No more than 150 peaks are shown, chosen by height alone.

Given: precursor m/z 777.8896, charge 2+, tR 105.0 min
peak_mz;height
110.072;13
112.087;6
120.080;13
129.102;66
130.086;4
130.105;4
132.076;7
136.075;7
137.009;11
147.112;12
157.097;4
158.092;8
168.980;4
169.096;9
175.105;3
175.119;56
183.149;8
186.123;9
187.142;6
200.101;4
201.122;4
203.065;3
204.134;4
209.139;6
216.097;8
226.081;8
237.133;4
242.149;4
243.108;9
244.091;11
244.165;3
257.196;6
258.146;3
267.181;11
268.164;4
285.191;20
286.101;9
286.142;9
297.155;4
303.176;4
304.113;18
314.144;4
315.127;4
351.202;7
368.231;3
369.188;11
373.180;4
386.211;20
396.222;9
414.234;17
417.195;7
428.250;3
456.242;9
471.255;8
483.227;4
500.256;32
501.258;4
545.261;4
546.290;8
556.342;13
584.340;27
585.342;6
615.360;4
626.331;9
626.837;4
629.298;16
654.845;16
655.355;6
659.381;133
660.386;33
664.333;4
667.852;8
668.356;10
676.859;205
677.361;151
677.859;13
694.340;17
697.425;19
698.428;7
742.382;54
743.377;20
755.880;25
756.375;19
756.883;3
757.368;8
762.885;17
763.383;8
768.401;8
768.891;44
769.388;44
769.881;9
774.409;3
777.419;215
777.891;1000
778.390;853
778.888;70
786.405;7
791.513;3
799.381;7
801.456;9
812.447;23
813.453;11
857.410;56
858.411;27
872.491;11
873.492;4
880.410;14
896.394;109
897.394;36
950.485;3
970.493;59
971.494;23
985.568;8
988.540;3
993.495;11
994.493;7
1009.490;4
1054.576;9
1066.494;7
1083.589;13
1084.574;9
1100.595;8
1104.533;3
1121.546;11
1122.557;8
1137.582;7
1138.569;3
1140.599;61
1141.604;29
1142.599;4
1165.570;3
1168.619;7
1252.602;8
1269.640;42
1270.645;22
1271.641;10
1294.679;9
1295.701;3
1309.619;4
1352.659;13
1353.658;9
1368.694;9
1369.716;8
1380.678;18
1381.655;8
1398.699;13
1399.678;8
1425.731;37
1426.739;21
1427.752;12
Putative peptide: SDTLQITDLGVSGAR plus a sodium ion in place of a proton (+21.982 Da), site not determined (confidence 0.90)
Observed mass: 1553.765 Da
Fragment annotation: 777.89 [prec^2], 778.39 [prec^2 iso1], 676.86 [y13^2], 677.36 [y13^2 iso1], 659.38 [y7], 896.39 [b8], 778.89 [prec^2 iso2], 175.12 [y1], 768.89 [prec-H2O^2], 769.39 [prec-H2O^2 iso1], 897.39 [b8 iso1], 660.39 [y7 iso1], 304.11 [b3], 880.41 [y9-NH3], 677.86 [y13^2 iso2], 1121.55 [y11-NH3], 993.50 [y10-NH3], 668.36 [y13-H2O^2 iso1], 286.10 [b3-H2O], 626.33 [y12^2], 546.29 [y6], 1122.56 [y11-NH3 iso1], 667.85 [y13-H2O^2], 1252.60 [b12], 158.09 [y1-NH3], 216.10 [internal SGA], 994.49 [y10-NH3 iso1], 417.20 [b4], 1066.49 [b10], 112.09 [imm(R-NH3)], 626.84 [y12^2 iso1], 545.26 [b5], 373.18 [y4-NH3], 1309.62 [b13], 303.18 [y3], 1009.49 [b9], 203.07 [b2], 1138.57 [y11], 1165.57 [b11]

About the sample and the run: Organisms in this study: Macaca mulatta and Rattus norvegicus. Sample conditions: material: dorsolateral prefrontal cortex; time: 15.5 years of age; age group: young; extract: heat-stable fraction, total lysate (unenriched). Digestion of the proteins employed trypsin. Instrument used: Q Exactive.